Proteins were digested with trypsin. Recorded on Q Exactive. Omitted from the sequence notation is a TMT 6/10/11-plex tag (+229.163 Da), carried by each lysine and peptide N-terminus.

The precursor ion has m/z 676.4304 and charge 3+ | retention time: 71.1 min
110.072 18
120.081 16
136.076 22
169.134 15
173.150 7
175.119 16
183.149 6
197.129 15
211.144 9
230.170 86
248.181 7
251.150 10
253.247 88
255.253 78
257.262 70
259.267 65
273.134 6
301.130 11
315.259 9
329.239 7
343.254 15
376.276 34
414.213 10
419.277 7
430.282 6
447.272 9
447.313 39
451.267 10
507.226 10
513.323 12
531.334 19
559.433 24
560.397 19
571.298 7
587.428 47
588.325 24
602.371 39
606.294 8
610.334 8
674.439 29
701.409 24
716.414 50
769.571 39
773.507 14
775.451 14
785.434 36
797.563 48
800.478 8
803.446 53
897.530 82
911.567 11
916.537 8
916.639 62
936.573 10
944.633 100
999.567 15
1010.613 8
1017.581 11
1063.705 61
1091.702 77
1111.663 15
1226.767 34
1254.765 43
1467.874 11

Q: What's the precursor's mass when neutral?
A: 2026.269 Da, where the mass equals 3 times (m/z − 1.00728).

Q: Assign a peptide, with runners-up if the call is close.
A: KPLFFYVNLAK
Match confidence: 99%

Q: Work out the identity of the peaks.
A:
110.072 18 none
120.081 16 immonium F
136.076 22 immonium Y
169.134 15 none
173.150 7 none
175.119 16 none
183.149 6 none
197.129 15 none
211.144 9 none
230.170 86 tag ion
248.181 7 none
251.150 10 none
253.247 88 none
255.253 78 none
257.262 70 none
259.267 65 none
273.134 6 none
301.130 11 none
315.259 9 none
329.239 7 none
343.254 15 none
376.276 34 y1
414.213 10 none
419.277 7 none
430.282 6 y2-NH3
447.272 9 none
447.313 39 y2
451.267 10 none
507.226 10 none
513.323 12 none
531.334 19 none
559.433 24 a1
560.397 19 y3
571.298 7 none
587.428 47 b1
588.325 24 none
602.371 39 none
606.294 8 none
610.334 8 none
674.439 29 y4
701.409 24 none
716.414 50 none
769.571 39 a3
773.507 14 y5
775.451 14 none
785.434 36 none
797.563 48 b3
800.478 8 none
803.446 53 none
897.530 82 none
911.567 11 none
916.537 8 none
916.639 62 a4
936.573 10 y6
944.633 100 b4
999.567 15 none
1010.613 8 none
1017.581 11 none
1063.705 61 a5
1091.702 77 b5
1111.663 15 none
1226.767 34 a6
1254.765 43 b6
1467.874 11 b8

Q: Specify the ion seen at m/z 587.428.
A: The peak at m/z 587.428 comes from b1, that is, the first residue (K), charge 1+.